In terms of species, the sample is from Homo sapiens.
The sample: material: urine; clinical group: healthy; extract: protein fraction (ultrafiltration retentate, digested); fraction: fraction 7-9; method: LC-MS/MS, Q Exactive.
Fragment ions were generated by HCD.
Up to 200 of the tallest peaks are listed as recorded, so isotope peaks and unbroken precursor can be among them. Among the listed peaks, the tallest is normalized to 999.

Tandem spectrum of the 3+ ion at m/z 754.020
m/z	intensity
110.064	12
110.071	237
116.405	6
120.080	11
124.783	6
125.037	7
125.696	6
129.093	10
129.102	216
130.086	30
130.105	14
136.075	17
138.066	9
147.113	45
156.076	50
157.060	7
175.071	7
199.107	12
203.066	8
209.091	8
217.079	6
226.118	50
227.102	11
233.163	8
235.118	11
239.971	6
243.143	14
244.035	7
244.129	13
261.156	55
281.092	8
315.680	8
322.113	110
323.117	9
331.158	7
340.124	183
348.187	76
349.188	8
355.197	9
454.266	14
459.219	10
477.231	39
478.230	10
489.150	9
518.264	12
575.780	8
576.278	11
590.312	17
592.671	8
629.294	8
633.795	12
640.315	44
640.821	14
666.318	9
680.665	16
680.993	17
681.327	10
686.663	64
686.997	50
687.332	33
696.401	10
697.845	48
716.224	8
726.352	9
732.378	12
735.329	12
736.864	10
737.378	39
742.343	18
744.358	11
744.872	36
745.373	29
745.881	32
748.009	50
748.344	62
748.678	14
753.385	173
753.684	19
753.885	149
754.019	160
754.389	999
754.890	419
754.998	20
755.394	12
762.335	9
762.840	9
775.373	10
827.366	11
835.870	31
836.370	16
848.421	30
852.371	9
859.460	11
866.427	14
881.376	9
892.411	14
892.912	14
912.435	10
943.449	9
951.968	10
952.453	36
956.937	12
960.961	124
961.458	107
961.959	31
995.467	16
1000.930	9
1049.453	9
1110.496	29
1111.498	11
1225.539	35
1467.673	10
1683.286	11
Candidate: SDHPEKVNKDDEEFIESNK
Confidence: 99%
Molecular formula: C95H146N26O38
Calculated mass: 2259.0291 Da
Share of listed intensity explained: 49%
Stretches of unproven order: S1-D2, E5-V7, N8-K9
Peak identities: y1+ at 147.113; y2+ at 261.156; y3+ at 348.187; y4+ at 477.231; y5+ at 590.312; y6+ at 737.378; y7+ at 866.427; y8+ at 995.467; y9+ at 1110.496; y10+ at 1225.539; y12+ at 1467.673; y15++ at 912.435; y16++ at 960.961; y17+++ at 686.663; b2+ at 203.066; b3+ at 340.124; b9++ at 518.264; b10++ at 575.780; b13++ at 762.335; b14++ at 835.870; b15++ at 892.411; b16++ at 956.937; y1-H2O+ at 129.102; y1-NH3+ at 130.086; y2-H2O+ at 243.143; y2-NH3+ at 244.129; y3-NH3+ at 331.158; y4-H2O+ at 459.219; y7-H2O+ at 848.421; y16-H2O++ at 951.968; y16-NH3++ at 952.453; b3-H2O+ at 322.113; b7-H2O+ at 775.373; b14-NH3++ at 827.366; a2+ at 175.071; prec-H2O+++ at 748.009; prec+++ at 754.019; internal PE-CO at 199.107; internal PE-H2O at 209.091; internal PE at 227.102; internal HP at 235.118; internal PEK at 355.197; internal PEKV at 454.266; internal DDEE at 489.150; internal PEKVNK at 696.401; imm. H at 110.071; imm. F at 120.080; y1-H2O+ M+1 at 130.105; b3-H2O+ M+1 at 323.117; y3+ M+1 at 349.188; y4+ M+1 at 478.230; b10++ M+1 at 576.278; y17+++ M+1 at 686.997; y17+++ M+2 at 687.332; prec-H2O+++ M+1 at 748.344; prec-H2O+++ M+2 at 748.678; b13++ M+1 at 762.840; b14++ M+1 at 836.370; b15++ M+1 at 892.912; y16++ M+1 at 961.458; y16++ M+2 at 961.959; y9+ M+1 at 1111.498